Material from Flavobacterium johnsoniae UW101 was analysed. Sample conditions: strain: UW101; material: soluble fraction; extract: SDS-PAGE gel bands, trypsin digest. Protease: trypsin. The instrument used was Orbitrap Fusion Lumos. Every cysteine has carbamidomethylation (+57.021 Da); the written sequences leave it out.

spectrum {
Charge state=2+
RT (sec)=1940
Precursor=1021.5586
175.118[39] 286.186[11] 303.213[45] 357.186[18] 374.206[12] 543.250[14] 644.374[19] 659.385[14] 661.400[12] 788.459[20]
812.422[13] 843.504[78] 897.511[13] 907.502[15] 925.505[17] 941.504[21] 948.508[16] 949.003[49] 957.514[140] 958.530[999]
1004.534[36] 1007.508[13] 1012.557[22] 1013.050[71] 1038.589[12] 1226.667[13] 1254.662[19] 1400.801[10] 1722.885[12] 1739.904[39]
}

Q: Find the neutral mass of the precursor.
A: The value is 2041.103 Da, the product of (m/z − 1.00728) and 2.

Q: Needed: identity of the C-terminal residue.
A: Residue: lysine (K).

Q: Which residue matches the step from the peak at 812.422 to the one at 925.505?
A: Here the gap is 113.083, a match for leucine or isoleucine (L/I) with its residue mass of 113.084.

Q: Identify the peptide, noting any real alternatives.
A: RAEGEVGLILSEGTVIDRK 99%

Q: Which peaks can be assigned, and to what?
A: 303.213 -> y2 +RK, 788.459 -> y7, 1004.534 -> y9 +SE, 1400.801 -> y13, 357.186 -> b3 +RAE, 543.250 -> b5 +GE, 812.422 -> b8 +VGL, 925.505 -> b9 +I, 1038.589 -> b10 +L, 1254.662 -> b12 +SE, 1739.904 -> b17, 948.508 -> b18++ +R, 286.186 -> y2-NH3, 907.502 -> b9-H2O, 1722.885 -> b17-NH3, 897.511 -> a9, 1226.667 -> a12, 1012.557 -> precursor-H2O++, 1013.050 -> precursor-NH3++